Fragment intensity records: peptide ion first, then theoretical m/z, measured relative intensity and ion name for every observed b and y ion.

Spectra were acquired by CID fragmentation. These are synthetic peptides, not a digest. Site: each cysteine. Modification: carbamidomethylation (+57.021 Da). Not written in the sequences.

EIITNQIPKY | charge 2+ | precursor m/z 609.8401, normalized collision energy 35
182.081 1 y1
243.134 5 b2
310.176 8 y2
324.689 1 y5^2+
356.218 2 b3
407.229 100 y3
432.235 3 y7^2+
457.266 3 b4
488.777 9 y8^2+
519.303 7 b9^2+
520.313 13 y4
545.319 1 y9^2+
571.309 1 b5
648.372 5 y5
699.367 5 b6
762.414 8 y6
812.451 37 b7
863.462 16 y7
909.504 1 b8
976.546 11 y8
1037.599 2 b9
1089.630 1 y9

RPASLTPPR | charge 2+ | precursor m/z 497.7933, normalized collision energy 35
175.119 10 y1
235.640 1 y4^2+
254.161 4 b2
272.172 1 y2
292.182 1 y5^2+
313.685 1 b6^2+
325.198 1 b3
362.211 2 b7^2+
369.224 24 y3
371.216 1 y7^2+
410.737 6 b8^2+
412.230 10 b4
419.743 13 y8^2+
470.272 14 y4
525.314 5 b5
583.356 8 y5
626.362 67 b6
670.388 12 y6
723.415 3 b7
741.425 16 y7
820.468 14 b8
838.478 100 y8

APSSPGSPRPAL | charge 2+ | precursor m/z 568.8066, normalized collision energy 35
169.097 2 b2
203.139 1 y2
256.129 3 b3
300.192 3 y3
320.692 1 y6^2+
343.161 15 b4
349.203 1 y7^2+
397.730 35 y8^2+
419.214 1 b9^2+
440.214 1 b5
441.246 6 y9^2+
456.293 1 y4
467.741 1 b10^2+
484.762 2 y10^2+
497.235 1 b6
503.259 9 b11^2+
533.288 41 y11^2+
553.346 25 y5
584.267 2 b7
640.378 6 y6
681.320 1 b8
697.399 15 y7
794.452 100 y8
837.421 4 b9
881.484 13 y9
934.474 1 b10
968.516 20 y10
1005.511 1 b11
1065.569 1 y11

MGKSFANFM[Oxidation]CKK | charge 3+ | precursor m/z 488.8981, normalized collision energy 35
147.113 1 y1
159.086 1 b3^2+
189.069 2 b2
218.123 1 y3^2+
275.208 1 y2
276.136 1 b5^2+
291.641 1 y4^2+
311.655 1 b6^2+
317.164 3 b3
365.175 7 y5^2+
368.676 1 b7^2+
404.196 3 b4
422.196 5 y6^2+
435.238 5 y3
442.210 2 b8^2+
457.715 8 y7^2+
531.249 7 y8^2+
551.265 2 b5
574.765 28 y9^2+
582.274 7 y4
595.743 1 b10^2+
622.302 6 b6
638.812 18 y10^2+
659.791 12 b11^2+
667.323 100 y11^2+
729.342 5 y5
736.345 5 b7
843.385 2 y6
883.413 1 b8
914.422 1 y7
1030.448 1 b9
1061.491 1 y8
1148.523 1 y9
1190.479 1 b10

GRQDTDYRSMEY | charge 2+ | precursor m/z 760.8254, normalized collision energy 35
214.130 1 b2
311.124 1 y2
337.149 1 b6^2+
342.188 1 b3
418.680 1 b7^2+
442.164 1 y3
457.215 20 b4
482.197 1 y7^2+
496.731 5 b8^2+
529.196 1 y4
540.247 2 b9^2+
558.263 2 b5
590.235 1 y9^2+
605.767 3 b10^2+
654.264 1 y10^2+
670.288 20 b11^2+
673.290 94 b6
685.297 9 y5
732.315 1 y11^2+
836.353 2 b7
848.361 100 y6
963.388 2 y7
992.454 1 b8
1064.435 14 y8
1079.486 1 b9
1179.462 2 y9
1210.527 1 b10
1307.521 2 y10

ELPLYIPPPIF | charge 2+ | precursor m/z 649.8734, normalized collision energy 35
243.134 2 b2
279.170 2 y2
340.187 1 b3
376.223 1 y3
453.271 2 b4
473.276 3 y4
570.329 87 y5
616.334 17 b5
683.413 21 y6
729.418 100 b6
826.471 2 b7
846.476 1 y7
923.524 1 b8
959.560 1 y8
1020.576 1 b9
1056.613 1 y9
1133.661 6 b10
1169.697 1 y10

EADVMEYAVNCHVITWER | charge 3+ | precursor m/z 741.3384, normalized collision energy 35
296.148 1 y4^2+
304.162 1 y2
316.114 1 b3
402.224 1 y6^2+
415.182 2 b4
470.754 2 y7^2+
490.241 1 y3
546.223 1 b5
550.769 4 y8^2+
591.289 3 y4
607.790 14 y9^2+
657.325 29 y10^2+
675.265 5 b6
692.843 19 y11^2+
704.373 3 y5
710.287 1 b12^2+
774.375 58 y12^2+
803.441 1 y6
816.363 1 b14^2+
838.896 67 y13^2+
866.887 1 b15^2+
904.416 100 y14^2+
909.366 2 b8
940.500 1 y7
953.951 7 y15^2+
959.927 1 b16^2+
1008.434 2 b9
1011.464 14 y16^2+
1024.448 1 b17^2+
1046.983 1 y17^2+
1100.531 1 y8
1122.477 1 b10
1214.573 1 y9
1313.642 1 y10
1384.679 1 y11
1676.785 1 y13

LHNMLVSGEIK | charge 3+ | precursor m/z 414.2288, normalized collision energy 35
147.113 1 y1
183.100 1 b3^2+
195.123 1 y3^2+
248.620 4 b4^2+
251.150 1 b2
260.197 6 y2
267.150 38 y5^2+
305.163 36 b5^2+
316.684 35 y6^2+
354.697 91 b6^2+
365.193 2 b3
373.226 2 y7^2+
389.239 7 y3
398.213 26 b7^2+
426.723 1 b8^2+
438.747 1 y8^2+
446.261 21 y4
491.245 4 b9^2+
496.234 20 b4
533.293 100 y5
547.787 1 b10^2+
609.318 35 b5
632.361 50 y6
708.386 13 b6
745.445 1 y7
795.418 1 b7
981.482 1 b9

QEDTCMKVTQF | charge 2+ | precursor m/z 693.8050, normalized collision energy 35
258.108 10 b2
294.145 36 y2
373.135 8 b3
377.202 4 y6^2+
395.193 42 y3
447.178 1 b7^2+
457.217 52 y7^2+
474.183 18 b4
494.261 24 y4
496.712 2 b8^2+
507.741 20 y8^2+
547.236 20 b9^2+
565.254 7 y9^2+
611.266 100 b10^2+
622.356 66 y5
634.214 14 b5
753.396 39 y6
765.254 32 b6
893.349 20 b7
913.427 37 y7
992.418 55 b8
1014.475 23 y8
1093.465 63 b9
1129.502 42 y9
1221.524 4 b10
1258.544 1 y10

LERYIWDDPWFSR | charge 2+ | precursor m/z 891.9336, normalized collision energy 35
262.151 1 y2
399.235 1 b3
404.193 1 y6^2+
409.219 1 y3
431.235 1 b6^2+
461.706 1 y7^2+
488.748 1 b7^2+
546.261 1 b8^2+
562.298 1 b4
595.299 1 y4
611.288 1 y9^2+
675.382 3 b5
692.352 100 y5
761.362 1 b11^2+
770.870 5 y11^2+
804.878 1 b12^2+
807.378 15 y6
835.392 1 y12^2+
861.462 1 b6
922.405 1 y7
976.489 27 b7
1091.516 78 b8
1108.485 2 y8
1188.568 1 b9
1221.569 1 y9
1374.648 1 b10
1384.632 1 y10
1521.716 1 b11
1608.748 1 b12